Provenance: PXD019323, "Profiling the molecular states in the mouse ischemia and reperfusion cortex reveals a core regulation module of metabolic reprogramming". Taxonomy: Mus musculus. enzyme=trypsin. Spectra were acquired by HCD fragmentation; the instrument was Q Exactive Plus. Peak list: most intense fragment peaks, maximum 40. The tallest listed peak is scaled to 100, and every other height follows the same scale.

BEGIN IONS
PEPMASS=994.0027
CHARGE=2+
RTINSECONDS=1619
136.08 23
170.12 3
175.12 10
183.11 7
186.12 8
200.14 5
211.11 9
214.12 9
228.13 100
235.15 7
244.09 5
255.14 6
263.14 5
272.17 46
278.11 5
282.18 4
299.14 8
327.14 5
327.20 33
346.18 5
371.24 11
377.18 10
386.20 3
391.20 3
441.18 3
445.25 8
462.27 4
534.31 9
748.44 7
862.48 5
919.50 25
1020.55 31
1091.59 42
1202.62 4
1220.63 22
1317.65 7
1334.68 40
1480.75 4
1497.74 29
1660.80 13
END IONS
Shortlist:
1. INVYYNEATGNK[+86.0368]YVPR - fairly high
PTMs: hydroxyisobutyrylation on K12; Chemical formula: C90H135N23O28; Calculated monoisotopic mass: 1985.9847 Da; Precursor error: +3.1 ppm; Intensity explained: 93%; Source protein: Tubulin beta-2B chain (Tubb2b, Q9CWF2); Species: Mus musculus; Observed mass: 1985.991 Da
Explained peaks:
136.08: immonium Y
175.12: y1
186.12: int. NV-CO
200.14: a2
211.11: b2-NH3
214.12: int. NV
228.13: b2
235.15: int. VY-CO
244.09: int. NE
255.14: y2-NH3
263.14: int. VY
272.17: y2
278.11: int. YN
299.14: int. YY-CO
327.14: int. YY
327.20: b3
371.24: y3
377.18: int. NVY
386.20: int. GNK[+86.0368]
441.18: int. YYN
534.31: y4
748.44: y5
862.48: y6
919.50: y7
1020.55: y8
1091.59: y9
1202.62: y10-H2O
1220.63: y10
1317.65: y11-NH3
1334.68: y11
1497.74: y12
1660.80: y13